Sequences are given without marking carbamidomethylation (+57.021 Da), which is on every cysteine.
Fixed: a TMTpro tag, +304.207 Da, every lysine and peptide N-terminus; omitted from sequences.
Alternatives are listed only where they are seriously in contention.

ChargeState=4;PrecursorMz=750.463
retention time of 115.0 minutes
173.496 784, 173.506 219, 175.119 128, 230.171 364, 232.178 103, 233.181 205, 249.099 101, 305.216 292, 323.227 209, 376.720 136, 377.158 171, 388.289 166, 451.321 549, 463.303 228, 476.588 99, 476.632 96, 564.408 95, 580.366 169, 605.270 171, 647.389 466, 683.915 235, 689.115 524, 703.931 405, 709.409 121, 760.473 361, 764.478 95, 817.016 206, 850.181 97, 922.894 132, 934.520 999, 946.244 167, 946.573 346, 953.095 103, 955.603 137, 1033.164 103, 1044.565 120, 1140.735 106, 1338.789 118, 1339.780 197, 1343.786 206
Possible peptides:
1. TSKPAAEILIKPQEEK, 99%
Formula: C111[13C]28H236N24[15N]8O38
Monoisotopic mass: 2997.8220 Da
Share of listed intensity explained: 50%
Cleavages seen: 9 of 15
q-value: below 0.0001
Order taken from the database: T1-K3, P4-E7, P12-Q13
Fragment matches: y5+ at 934.520, y1+ at 451.321, b11+++ at 689.115, b7++ at 647.389, b8++ at 703.931, b9++ at 760.473, whole tag at 305.216, y6++ at 683.915, b3++ at 463.303, b10++ at 817.016, y2+ at 580.366, y3+ at 709.409, b11++ at 1033.164, b15+++ at 850.181

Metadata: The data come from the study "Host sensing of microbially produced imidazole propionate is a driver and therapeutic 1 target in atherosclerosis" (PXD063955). Sampled organism(s): Mus musculus. Proteolysis was carried out with trypsin. The instrument was Orbitrap Fusion, and the fragmentation method was HCD.